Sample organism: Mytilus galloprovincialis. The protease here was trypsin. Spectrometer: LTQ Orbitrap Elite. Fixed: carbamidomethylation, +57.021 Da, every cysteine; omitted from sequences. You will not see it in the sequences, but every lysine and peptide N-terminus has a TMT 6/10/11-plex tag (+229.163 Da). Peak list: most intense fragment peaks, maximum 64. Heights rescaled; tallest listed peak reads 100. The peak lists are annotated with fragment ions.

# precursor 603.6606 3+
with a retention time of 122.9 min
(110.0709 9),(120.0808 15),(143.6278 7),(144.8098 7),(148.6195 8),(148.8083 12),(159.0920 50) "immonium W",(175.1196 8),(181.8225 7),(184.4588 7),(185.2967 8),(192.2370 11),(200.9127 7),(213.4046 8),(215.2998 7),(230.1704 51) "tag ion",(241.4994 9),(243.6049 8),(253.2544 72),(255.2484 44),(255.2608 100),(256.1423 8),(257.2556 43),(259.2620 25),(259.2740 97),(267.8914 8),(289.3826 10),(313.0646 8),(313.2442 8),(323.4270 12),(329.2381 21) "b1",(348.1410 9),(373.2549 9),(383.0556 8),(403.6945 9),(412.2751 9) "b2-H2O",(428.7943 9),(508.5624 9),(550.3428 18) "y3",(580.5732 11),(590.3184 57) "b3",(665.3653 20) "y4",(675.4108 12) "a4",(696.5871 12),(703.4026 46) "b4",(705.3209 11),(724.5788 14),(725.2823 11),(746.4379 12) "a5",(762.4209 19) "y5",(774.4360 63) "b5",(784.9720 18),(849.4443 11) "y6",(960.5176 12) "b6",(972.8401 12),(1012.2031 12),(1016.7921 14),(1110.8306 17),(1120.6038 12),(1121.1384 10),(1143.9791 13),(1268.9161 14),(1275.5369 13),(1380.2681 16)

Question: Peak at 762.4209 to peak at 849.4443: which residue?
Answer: Gap 87.0234: serine (S), residue mass 87.0320.

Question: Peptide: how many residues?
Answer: Its length is 12 residues.

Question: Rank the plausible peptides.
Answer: VTCLAWSPDSSK
Confidence in the match: confident, 99%
Competing matches: none in contention